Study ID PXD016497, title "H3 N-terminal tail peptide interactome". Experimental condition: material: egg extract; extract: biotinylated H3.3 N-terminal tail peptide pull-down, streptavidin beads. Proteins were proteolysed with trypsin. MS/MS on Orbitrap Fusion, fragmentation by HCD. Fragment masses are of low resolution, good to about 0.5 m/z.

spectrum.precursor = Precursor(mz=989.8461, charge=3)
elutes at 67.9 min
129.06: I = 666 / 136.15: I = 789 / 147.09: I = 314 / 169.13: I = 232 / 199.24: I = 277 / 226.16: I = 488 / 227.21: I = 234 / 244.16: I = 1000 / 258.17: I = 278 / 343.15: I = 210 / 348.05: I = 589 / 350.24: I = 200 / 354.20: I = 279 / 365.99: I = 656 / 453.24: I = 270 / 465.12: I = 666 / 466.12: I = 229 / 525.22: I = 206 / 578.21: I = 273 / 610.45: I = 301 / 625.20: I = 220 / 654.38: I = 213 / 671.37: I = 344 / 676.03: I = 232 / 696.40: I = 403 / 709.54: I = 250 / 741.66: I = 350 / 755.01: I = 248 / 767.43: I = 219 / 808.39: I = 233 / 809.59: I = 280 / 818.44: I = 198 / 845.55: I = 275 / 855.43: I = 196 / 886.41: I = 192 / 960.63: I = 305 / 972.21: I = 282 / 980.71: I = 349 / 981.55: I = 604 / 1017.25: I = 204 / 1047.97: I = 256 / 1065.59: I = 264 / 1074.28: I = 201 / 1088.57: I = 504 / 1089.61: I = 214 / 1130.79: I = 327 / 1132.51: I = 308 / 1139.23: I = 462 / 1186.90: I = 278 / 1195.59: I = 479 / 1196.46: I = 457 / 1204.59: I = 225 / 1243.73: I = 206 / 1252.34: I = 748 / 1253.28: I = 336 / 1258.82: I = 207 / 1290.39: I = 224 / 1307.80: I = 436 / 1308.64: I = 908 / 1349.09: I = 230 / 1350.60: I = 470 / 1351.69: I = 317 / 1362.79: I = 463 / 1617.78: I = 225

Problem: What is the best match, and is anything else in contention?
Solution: DSYVLLNDGNKMPVIGYGTYAPQKVPK [near certain, 99%]

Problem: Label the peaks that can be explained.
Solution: 244.16 is y2, 1308.64 is y12, 136.15 is imm Y, 1252.34 is y23(2+), 129.06 is y1-H2O, 465.12 is b4, 365.99 is b3, 348.05 is b3-H2O, 1088.57 is y10, 226.16 is y2-H2O, 1195.59 is y22(2+), 1350.60 is b12, 1362.79 is b25(2+), 1139.23 is y21(2+), 696.40 is y6, 1351.69 is b12 isotope, 147.09 is y1, 610.45 is b11(2+), 809.59 is y15(2+), 578.21 is b5, 453.24 is y4-H2O, 676.03 is b12(2+), 466.12 is b4 isotope, 1617.78 is y15, 767.43 is y7, 1089.61 is y10 isotope, 343.15 is y3

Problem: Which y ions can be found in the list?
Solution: y1, y2, y3, y6, y7, y10, y12, y15, y21, y22 and y23.

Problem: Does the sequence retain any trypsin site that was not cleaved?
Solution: 2; cleavage was missed after K11 and K24.

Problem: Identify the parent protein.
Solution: Rho crystallin (akr1c2.L, Q7ZXN5), residues 6 to 32.